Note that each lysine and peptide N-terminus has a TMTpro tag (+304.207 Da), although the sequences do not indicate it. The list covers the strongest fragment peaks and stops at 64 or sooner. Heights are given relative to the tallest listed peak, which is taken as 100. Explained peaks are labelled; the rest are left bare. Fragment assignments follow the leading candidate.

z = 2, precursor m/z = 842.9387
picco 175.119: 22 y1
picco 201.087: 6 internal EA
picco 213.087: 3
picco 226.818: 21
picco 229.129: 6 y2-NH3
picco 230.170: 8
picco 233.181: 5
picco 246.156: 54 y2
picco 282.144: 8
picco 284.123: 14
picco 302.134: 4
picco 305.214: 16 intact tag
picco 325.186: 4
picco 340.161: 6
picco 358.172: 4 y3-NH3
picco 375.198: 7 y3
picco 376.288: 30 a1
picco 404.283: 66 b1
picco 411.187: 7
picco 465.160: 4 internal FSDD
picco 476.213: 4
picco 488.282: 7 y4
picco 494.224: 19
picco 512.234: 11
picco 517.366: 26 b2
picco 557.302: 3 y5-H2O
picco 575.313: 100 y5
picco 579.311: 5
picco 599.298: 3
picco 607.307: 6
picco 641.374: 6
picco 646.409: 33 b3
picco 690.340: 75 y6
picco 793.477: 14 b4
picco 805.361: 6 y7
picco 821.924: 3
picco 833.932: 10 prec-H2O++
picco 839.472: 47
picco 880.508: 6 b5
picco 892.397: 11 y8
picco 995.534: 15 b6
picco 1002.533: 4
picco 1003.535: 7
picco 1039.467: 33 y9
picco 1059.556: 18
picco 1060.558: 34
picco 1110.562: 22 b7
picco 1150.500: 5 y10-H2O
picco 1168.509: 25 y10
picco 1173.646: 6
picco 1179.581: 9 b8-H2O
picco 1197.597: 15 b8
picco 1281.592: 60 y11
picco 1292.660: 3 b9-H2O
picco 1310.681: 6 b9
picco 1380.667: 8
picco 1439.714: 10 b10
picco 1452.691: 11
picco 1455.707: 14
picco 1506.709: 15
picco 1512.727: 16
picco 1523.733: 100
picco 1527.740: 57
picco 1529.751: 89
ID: VIEFSDDSIEAR, high, 99%
Modified residues: only the fixed ones
Matched intensity: 56%
Bonds covered: 11 of 11
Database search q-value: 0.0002
Precursor neutral mass: 1683.863 Da
Order not shown by the fragments: none

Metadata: Protease: trypsin. MS/MS acquired on Orbitrap Fusion Lumos.